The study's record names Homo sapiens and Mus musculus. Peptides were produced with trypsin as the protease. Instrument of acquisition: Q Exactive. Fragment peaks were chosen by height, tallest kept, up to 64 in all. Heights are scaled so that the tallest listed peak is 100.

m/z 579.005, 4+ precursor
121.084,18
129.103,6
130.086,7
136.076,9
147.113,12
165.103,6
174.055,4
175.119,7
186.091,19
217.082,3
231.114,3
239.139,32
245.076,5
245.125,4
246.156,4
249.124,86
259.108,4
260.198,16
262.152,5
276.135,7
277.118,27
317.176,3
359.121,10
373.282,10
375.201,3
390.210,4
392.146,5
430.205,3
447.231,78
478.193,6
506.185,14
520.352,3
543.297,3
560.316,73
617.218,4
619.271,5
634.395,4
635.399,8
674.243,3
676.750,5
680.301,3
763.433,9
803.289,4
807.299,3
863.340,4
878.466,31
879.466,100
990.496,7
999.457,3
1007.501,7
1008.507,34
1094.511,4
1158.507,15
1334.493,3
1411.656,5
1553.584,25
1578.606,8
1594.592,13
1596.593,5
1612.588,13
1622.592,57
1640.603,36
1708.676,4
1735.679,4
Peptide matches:
- FQSDSSSYPTVDSNSLLGQSR with a calcium ion in place of two protons (+37.947 Da); the site is not settled - 0.90
Protein match: Serine/arginine repetitive matrix protein 2 (SRRM2, Q9UQ35)
Peak labels: 136.076 -> immonium Y | 175.119 -> y1 | 245.125 -> y2-NH3 | 259.108 -> b2-NH3 | 262.152 -> y2 | 276.135 -> b2 | 390.210 -> y3 | 430.205 -> y4-NH3 | 447.231 -> y4 | 478.193 -> b4 | 560.316 -> y5 | 1334.493 -> b12-H2O | 1411.656 -> y13 | 1553.584 -> b14 | 1622.592 -> b15-H2O | 1640.603 -> b15 | 1735.679 -> b16-H2O